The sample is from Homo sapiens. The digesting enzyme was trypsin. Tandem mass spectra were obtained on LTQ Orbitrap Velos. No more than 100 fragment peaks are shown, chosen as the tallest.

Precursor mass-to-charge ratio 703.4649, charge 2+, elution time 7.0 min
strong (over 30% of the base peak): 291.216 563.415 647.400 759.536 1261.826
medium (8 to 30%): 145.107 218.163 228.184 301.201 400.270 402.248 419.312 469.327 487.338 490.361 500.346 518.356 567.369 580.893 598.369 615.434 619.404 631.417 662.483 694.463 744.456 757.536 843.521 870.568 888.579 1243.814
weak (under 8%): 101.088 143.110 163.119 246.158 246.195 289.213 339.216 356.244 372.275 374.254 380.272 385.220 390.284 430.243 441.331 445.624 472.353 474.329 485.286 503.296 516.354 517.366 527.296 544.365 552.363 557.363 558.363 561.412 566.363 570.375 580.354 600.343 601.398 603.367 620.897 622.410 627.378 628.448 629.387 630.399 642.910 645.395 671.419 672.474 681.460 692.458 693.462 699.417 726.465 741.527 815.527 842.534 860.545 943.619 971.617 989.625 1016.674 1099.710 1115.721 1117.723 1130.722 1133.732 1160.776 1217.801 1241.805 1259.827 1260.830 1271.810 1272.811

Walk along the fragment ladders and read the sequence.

Charge 2+ and m/z 703.4649 put the neutral mass of the precursor at 1404.915 Da.

y ions: C-terminus first, starting mass water plus a proton (19.018):
y1 291.216: +272.198 = K(+144.10)
y2 563.415: +272.199 = K(+144.10)
y3 662.483: +99.068 = V
y4 759.536: +97.053 = P
y5 888.579: +129.043 = E
y6 1160.776: +272.197 = K(+144.10)
The whole peptide (MH+) lies 245.15 above the last y ion, matching T with the terminal +144.10

b-ion ladder, read starting at the N-terminus, from a single proton (1.007):
b1 246.158: +245.151 = T with the terminal +144.10
b2 518.356: +272.198 = K(+144.10)
b3 647.400: +129.044 = E
b4 744.456: +97.056 = P
b5 843.521: +99.065 = V
b6 1115.721: +272.200 = K(+144.10)
What is left from the last b ion to MH+ less water: 272.19 = K(+144.10)

[+144.1021]-TK[+144.1021]EPVK[+144.1021]K[+144.1021] matches; calculated mass 1404.915 Da.

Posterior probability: 99%
Peak assignments: 291.216: y1, 563.415: y2, 662.483: y3, 759.536: y4, 380.272: y4²⁺, 888.579: y5, 1160.776: y6, 580.893: y6²⁺, 246.158: b1, 518.356: b2, 647.400: b3, 744.456: b4, 843.521: b5, 1115.721: b6, 558.363: b6²⁺, 741.527: y4-H2O, 870.568: y5-H2O, 500.346: b2-H2O, 629.387: b3-H2O, 218.163: a1, 490.361: a2, 619.404: a3, 815.527: a5, 694.463: precursor-H2O²⁺, 372.275: internal VK[+144.1021], 374.254: internal K[+144.1021]E-CO, 402.248: internal K[+144.1021]E, 469.327: internal PVK[+144.1021], 598.369: internal K[+144.1021]EPV